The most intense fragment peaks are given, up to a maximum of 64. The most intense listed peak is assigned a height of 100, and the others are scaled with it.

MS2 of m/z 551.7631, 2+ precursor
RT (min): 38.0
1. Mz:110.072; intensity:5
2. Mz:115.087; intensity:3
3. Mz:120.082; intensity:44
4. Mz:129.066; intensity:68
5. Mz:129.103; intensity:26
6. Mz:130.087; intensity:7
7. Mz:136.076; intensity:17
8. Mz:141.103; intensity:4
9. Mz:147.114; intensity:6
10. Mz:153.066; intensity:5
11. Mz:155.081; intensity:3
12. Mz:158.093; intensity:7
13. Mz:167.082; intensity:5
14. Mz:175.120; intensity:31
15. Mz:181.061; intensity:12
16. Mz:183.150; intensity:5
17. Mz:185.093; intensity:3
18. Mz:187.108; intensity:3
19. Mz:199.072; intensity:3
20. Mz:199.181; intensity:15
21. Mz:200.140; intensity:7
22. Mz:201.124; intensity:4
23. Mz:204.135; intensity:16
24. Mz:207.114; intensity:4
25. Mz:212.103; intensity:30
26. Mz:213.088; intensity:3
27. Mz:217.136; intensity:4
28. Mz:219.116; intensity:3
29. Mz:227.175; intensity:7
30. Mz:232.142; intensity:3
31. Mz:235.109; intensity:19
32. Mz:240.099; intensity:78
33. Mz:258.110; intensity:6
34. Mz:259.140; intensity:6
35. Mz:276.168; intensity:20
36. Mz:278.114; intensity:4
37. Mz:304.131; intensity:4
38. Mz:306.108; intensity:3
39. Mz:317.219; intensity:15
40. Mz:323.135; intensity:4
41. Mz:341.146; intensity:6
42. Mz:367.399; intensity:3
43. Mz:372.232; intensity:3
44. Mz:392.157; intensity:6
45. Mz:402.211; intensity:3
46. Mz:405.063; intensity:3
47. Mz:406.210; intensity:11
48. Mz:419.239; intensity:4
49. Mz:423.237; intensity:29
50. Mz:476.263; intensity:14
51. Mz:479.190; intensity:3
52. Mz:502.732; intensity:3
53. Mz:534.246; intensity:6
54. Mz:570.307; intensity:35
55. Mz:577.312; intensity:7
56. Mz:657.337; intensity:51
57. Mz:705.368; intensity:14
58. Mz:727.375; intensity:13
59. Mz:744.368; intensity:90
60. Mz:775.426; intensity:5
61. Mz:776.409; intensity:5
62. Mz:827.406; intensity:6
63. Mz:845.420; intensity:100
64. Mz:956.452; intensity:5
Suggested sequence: (ac)-SQTSSFFTR
Reliability: secure
Modifications: acetylation on the N-terminus
Error: +2.3 ppm
Intensity explained: 59%
Bonds covered: 7 of 8
Species: Homo sapiens
Measured neutral mass: 1101.512 Da
Order taken from the database: S1-Q2
Identified fragments: 845.420 y7 | 744.368 y6 | 240.099 b2-18 | 657.337 y5 | 120.082 imm. F | 570.307 y4 | 175.120 y1 | 423.237 y3 | 276.168 y2 | 235.109 int. SF | 406.210 y3-17 | 158.093 y1-17 | 258.110 b2 | 827.406 y7-18 | 259.140 y2-17 | 341.146 b3-18 | 956.452 y8-17 | 207.114 int. SF-28

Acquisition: Organism: Homo sapiens. The digesting enzyme was trypsin. Ion dissociation was performed by HCD.